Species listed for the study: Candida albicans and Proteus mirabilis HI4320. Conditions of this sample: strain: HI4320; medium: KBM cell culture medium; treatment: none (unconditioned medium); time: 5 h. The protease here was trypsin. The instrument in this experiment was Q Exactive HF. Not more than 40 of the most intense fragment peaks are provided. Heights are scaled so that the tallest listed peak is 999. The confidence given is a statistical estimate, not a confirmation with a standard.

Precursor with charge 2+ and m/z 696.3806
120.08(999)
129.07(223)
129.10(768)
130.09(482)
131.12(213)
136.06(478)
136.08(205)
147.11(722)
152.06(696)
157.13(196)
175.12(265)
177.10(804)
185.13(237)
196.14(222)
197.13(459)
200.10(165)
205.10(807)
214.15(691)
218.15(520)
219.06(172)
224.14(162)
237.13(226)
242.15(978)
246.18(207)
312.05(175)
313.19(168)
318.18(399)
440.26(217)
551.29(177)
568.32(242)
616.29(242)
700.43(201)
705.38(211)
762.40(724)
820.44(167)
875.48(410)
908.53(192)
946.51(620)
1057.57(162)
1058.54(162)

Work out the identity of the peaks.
{"immonium F": 120.08, "y1-H2O": 129.10, "y1-NH3": 130.09, "y1": 147.11, "internal-AL-CO": 157.13, "a2": 177.10, "internal-AL": 185.13, "internal-QA": 200.10, "b2": 205.10, "internal-LQ-CO": 214.15, "internal-HV": 237.13, "internal-LQ": 242.15, "y2": 246.18, "internal-LQA": 313.19, "b3": 318.18, "y4": 440.26, "y5-NH3": 551.29, "y5": 568.32, "y6": 705.38, "y7": 762.40, "y8": 875.48, "y9": 946.51}

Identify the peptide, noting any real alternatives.
GFLQALGHQGHVK
Conf.: 99%

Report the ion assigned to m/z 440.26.
That peak, m/z 440.26, is y4: the last 4 residues (GHVK), charge 1+.

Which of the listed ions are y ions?
y1, y2, y4, y5, y6, y7, y8 and y9.